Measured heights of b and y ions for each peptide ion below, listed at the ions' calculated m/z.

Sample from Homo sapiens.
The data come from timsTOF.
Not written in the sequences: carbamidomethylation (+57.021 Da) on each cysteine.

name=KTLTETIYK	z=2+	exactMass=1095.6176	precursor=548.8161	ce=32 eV
310.176|50.0 <y2>
343.234|38.9 <b3>
423.260|100.0 <y3>
524.308|39.7 <y4>
573.324|72.2 <b5>
653.350|38.9 <y5>
674.372|46.8 <b6>
754.398|70.7 <y6>
787.456|38.9 <b7>
867.482|85.7 <y7>
950.519|33.3 <b8>
968.530|54.8 <y8>

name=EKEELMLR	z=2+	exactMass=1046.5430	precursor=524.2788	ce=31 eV
258.145|8.3 <b2>
288.203|19.8 <y2>
387.187|11.5 <b3>
419.243|35.8 <y3>
516.230|4.5 <b4>
532.328|22.4 <y4>
629.314|5.8 <b5>
661.370|47.0 <y5>
760.355|3.1 <b6>
790.413|100.0 <y6>
918.508|7.9 <y7>

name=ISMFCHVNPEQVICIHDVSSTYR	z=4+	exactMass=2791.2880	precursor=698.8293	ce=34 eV
482.728|100.0 <y8^2+>
526.262|51.5 <y4>
613.294|43.0 <y5>
619.285|30.9 <y10^2+>
712.362|43.0 <y6>
725.361|48.5 <y12^2+>
776.322|47.3 <b6>
789.391|46.7 <y13^2+>
827.389|29.7 <y7>
875.390|20.6 <b7>
902.438|58.2 <y15^2+>
959.460|95.8 <y16^2+>
964.448|19.4 <y8>
989.433|29.1 <b8>
1008.994|34.5 <y17^2+>
1077.523|53.3 <y18^2+>
1077.532|47.9 <y9>
1215.529|20.6 <b10>
1237.563|22.4 <y10>